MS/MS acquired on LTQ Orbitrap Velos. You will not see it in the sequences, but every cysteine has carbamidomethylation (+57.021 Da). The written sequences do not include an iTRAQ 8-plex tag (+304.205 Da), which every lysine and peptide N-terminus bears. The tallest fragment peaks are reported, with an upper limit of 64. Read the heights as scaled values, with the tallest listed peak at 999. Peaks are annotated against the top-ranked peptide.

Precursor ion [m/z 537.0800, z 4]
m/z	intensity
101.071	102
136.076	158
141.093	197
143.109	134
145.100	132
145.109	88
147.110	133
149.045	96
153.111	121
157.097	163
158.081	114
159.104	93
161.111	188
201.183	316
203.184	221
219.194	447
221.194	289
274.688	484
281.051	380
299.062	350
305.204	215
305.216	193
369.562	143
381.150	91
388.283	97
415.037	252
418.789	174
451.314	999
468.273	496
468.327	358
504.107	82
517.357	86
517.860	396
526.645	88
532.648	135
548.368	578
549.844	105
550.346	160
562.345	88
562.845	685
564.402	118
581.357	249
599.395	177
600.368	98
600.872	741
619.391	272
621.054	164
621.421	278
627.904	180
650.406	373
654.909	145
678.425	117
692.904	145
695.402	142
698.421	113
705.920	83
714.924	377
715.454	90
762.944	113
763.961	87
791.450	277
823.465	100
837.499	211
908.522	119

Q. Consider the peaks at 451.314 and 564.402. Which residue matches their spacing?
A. The match is leucine or isoleucine (L/I): gap 113.088, residue mass 113.084.

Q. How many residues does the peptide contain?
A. 12 residues long.

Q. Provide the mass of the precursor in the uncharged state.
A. First m/z − 1.00728, then × 4: 2144.291 Da.

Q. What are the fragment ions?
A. 451.314 -> y1; 564.402 -> y2; 621.421 -> y3; 837.499 -> y5; 908.522 -> y6; 562.845 -> b5++; 619.391 -> b6++; 654.909 -> b7++; 698.421 -> b8++; 762.944 -> b9++; 791.450 -> b10++; 101.071 -> immonium Q; 305.216 -> whole tag

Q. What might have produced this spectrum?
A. TQGTKIASEGLK (secure, 99%)

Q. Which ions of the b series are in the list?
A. b5, b6, b7, b8, b9 and b10.

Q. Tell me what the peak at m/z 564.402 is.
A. What appears at m/z 564.402 is y2, namely the last 2 residues (LK), charge 1+.

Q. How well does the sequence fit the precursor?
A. The m/z calculates to 537.0806, so the error is -1.1 ppm.

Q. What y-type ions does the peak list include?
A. y1, y2, y3, y5 and y6.